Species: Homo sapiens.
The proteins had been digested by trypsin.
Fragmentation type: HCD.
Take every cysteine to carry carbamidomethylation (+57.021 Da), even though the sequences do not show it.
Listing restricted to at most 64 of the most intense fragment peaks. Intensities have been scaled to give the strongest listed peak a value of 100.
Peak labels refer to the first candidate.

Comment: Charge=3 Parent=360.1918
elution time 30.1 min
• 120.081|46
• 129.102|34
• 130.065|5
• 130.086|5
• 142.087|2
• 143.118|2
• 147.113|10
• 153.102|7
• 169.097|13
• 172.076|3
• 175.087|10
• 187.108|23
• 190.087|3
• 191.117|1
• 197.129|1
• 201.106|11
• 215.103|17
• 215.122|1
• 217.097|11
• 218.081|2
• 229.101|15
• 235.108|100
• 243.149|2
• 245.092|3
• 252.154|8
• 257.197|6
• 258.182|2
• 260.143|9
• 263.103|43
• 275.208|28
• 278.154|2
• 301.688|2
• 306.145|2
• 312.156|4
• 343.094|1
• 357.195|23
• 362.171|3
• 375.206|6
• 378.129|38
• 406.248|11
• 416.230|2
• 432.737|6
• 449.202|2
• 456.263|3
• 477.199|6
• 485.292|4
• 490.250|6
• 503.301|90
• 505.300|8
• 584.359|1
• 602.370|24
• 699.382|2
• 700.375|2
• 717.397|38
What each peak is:
120.08 → imm. F
129.10 → y1-H2O
130.09 → y1-NH3
147.11 → y1
187.11 → a2
197.13 → internal-VP
201.11 → internal-PM-CO
215.10 → b2
229.10 → internal-PM
235.11 → internal-DF-CO
252.15 → y4^2
257.20 → y2-H2O
258.18 → y2-NH3
260.14 → internal-MK
263.10 → internal-DF
275.21 → y2
301.69 → y5^2
312.16 → internal-N[Deamidated]VP
357.20 → internal-PMK
362.17 → b3
378.13 → internal-DFN[Deamidated]
406.25 → y3
432.74 → y7^2
449.20 → a4
456.26 → internal-VPMK
477.20 → b4
485.29 → y4-H2O
490.25 → y8^2
503.30 → y4
602.37 → y5
700.38 → y6-NH3
717.40 → y6
Putative peptide: VDFN[Deamidated]VPMKK
Est. probability: 0.99
Next best: n/a
Modified residues: deamidation on N4
Formula: C49H79N11O14S
Theoretical neutral mass: 1077.5529 Da
Error: +0.7 ppm
Source protein: Phosphoglycerate kinase 2 (PGK2, P07205)
Location: 23-31
Species: Homo sapiens
Measured neutral mass: 1077.554 Da
Residues the ladder does not order: none